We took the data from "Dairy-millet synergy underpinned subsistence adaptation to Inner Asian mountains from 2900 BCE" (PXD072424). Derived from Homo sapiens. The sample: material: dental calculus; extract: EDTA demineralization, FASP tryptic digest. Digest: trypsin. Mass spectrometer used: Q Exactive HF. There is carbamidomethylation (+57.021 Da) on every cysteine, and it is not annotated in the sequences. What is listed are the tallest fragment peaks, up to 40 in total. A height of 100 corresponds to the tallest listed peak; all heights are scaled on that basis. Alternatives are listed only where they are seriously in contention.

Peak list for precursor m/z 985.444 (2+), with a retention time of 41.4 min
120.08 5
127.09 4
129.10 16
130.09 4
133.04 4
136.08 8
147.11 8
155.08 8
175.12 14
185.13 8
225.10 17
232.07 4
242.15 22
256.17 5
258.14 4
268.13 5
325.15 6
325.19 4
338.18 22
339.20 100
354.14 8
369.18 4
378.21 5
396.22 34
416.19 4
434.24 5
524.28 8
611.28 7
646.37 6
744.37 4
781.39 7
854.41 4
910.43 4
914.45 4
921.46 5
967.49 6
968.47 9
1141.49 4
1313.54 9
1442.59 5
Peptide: LAACLEGNCAEGLGTN(+0.98)YR - firm, 98%
Modified residues: deamidation on N16 | Formula: C80H128N24O30S2 | Calculated mass: 1968.8670 Da | Matched intensity: 21% | Bond coverage: 9 of 17 | Protein match: Prothrombin (F2, P00734) | Protein positions: 100-117 | Protein's organism: Homo sapiens | Measured neutral mass: 1968.873 Da | Residues whose order the peaks leave open: L1-A2, L5-N8, C9-A10, G12-L13, G14-N16
Matched peaks: 133.04 -> imm(C(cam)) | 136.08 -> imm(Y) | 175.12 -> y1 | 185.13 -> b2 | 256.17 -> b3 | 338.18 -> y2 | 416.19 -> b4 | 611.28 -> y5 | 781.39 -> y7 | 910.43 -> y8 | 1141.49 -> y10